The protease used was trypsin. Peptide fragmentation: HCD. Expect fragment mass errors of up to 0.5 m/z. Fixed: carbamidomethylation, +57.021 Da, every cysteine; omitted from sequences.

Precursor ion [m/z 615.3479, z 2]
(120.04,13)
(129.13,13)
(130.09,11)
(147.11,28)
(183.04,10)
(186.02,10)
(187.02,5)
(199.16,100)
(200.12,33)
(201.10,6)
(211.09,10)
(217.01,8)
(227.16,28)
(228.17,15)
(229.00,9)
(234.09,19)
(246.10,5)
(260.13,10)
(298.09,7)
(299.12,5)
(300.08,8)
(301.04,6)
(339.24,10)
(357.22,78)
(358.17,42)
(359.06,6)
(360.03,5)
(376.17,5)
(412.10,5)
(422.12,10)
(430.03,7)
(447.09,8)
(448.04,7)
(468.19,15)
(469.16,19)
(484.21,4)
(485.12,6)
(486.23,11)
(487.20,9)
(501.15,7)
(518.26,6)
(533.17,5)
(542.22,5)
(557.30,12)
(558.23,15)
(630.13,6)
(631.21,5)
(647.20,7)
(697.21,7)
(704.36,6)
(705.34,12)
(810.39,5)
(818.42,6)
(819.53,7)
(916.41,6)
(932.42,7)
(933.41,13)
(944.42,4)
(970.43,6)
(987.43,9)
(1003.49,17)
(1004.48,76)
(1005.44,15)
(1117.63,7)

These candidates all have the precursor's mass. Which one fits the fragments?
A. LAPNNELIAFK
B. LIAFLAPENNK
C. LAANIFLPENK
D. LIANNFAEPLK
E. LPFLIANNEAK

Option D.

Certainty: secure, 99%
Annotated peaks: imm. F 120.04, y_1-18 129.13, y_1 147.11, a_2 199.16, b_2 227.16, y_2 260.13, b_3 298.09, y_3-18 339.24, y_3 357.22, b_4 412.10, y_4-18 468.19, y_4-17 469.16, y_4 486.23, y_5 557.30, y_6 704.36, y_7 818.42, y_8 932.42, b_9 970.43, y_9 1003.49